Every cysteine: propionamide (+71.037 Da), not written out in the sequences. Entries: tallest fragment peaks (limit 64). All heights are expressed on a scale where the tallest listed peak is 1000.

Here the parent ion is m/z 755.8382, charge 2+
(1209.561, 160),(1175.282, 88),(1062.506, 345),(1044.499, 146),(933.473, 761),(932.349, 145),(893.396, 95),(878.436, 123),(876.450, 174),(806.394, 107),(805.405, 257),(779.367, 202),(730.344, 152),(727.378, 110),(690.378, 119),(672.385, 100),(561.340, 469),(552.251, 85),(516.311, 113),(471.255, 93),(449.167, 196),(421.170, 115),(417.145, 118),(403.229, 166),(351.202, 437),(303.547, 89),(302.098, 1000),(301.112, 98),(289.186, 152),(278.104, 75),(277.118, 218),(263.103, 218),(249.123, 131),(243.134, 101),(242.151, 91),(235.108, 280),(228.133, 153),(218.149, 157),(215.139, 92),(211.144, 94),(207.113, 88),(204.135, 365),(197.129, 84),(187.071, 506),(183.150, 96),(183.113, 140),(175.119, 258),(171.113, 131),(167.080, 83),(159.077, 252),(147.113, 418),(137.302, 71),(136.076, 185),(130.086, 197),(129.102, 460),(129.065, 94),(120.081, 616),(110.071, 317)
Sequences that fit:
- DADFEGADEPIFGK (very high, 99%)
Mods: none
Formula: C67H95N15O25
Theoretical neutral mass: 1509.6624 Da
Error: -0.3 ppm
Share of listed intensity explained: 65%
Cleavages seen: 11 of 13
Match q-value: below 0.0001
Precursor neutral mass: 1509.662 Da
Matched peaks: 302.098 [b3], 933.473 [y9], 120.081 [imm. F], 187.071 [b2], 561.340 [y5], 129.102 [y1-H2O], 351.202 [y3], 147.113 [y1], 204.135 [y2], 1062.506 [y10], 235.108 [int. DF-CO], 805.405 [y7], 159.077 [a2], 263.103 [int. DF], 277.118 [int. FE], 130.086 [y1-NH3], 449.167 [b4], 876.450 [y8], 1044.499 [y10-H2O], 249.123 [int. FE-CO], 690.378 [y6], 421.170 [a4], 183.150 [int. PI-CO], 129.065 [int. GA], 211.144 [int. PI]

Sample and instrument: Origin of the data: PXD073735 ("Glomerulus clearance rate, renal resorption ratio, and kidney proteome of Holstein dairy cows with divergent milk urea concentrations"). Sample from Bos taurus. Cleaved with trypsin. Data were collected on Q Exactive HF.